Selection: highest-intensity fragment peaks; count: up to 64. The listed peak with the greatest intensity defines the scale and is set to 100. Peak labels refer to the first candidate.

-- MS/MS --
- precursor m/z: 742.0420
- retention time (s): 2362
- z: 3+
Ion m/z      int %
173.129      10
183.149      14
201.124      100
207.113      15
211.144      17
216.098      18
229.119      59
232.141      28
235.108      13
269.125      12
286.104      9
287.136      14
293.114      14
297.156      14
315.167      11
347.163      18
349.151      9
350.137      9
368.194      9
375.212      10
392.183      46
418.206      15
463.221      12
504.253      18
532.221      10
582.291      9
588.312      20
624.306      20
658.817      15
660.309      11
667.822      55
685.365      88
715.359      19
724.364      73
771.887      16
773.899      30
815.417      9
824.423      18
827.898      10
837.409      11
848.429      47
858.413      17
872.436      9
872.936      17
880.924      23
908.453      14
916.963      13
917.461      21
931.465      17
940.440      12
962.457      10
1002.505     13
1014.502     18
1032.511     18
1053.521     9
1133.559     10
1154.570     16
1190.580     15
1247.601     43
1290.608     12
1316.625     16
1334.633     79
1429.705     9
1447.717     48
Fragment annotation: nothing assigned
Putative peptide: no confident match
Neutral mass: 2223.104 Da

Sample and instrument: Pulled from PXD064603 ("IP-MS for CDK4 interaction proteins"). The sample derives from Homo sapiens. Peptides were generated by digestion with trypsin. Fragmentation: HCD; instrument: Orbitrap Fusion Lumos.